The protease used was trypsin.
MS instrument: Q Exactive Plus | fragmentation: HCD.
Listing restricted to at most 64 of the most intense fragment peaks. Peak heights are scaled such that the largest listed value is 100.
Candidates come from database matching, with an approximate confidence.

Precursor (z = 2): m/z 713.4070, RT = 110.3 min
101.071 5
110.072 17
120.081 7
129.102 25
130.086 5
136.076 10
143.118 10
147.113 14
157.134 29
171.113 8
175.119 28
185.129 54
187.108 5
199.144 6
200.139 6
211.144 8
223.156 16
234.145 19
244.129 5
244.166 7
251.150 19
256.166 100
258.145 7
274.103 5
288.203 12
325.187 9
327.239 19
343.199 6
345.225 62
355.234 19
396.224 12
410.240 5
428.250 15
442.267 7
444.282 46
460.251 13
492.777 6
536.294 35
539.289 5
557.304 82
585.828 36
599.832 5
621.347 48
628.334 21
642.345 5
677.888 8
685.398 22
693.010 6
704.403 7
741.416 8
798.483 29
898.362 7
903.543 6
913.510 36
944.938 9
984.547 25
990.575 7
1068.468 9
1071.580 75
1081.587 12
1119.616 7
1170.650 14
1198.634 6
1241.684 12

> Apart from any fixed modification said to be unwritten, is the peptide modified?
Yes, the peptide bears deamidation on N11.

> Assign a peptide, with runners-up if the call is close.
ALAVSADLKPN(deam)GIR
ID confidence: high, 99%
Close rivals: none close

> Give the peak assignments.
- 143.118: int(AV-CO)
- 157.134: a2
- 171.113: int(AV)
- 175.119: y1
- 185.129: b2
- 187.108: int(VS)
- 256.166: b3
- 258.145: int(AVS)
- 274.103: int(SAD)
- 288.203: y2
- 327.239: a4
- 345.225: y3
- 355.234: b4
- 428.250: int(ADLK)
- 442.267: b5
- 460.251: y4
- 492.777: y9++
- 536.294: y10++
- 557.304: y5
- 585.828: y11++
- 621.347: y12++
- 628.334: b7
- 677.888: y13++
- 685.398: y6
- 704.403: precursor-H2O++
- 741.416: b8
- 798.483: y7
- 913.510: y8
- 984.547: y9
- 1071.580: y10
- 1081.587: b11
- 1170.650: y11
- 1241.684: y12

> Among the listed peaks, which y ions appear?
y1, y2, y3, y4, y5, y6, y7, y8, y9, y10, y11, y12 and y13.

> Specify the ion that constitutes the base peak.
m/z 256.166 is due to b3, that is, the first 3 residues (ALA), charge 1+.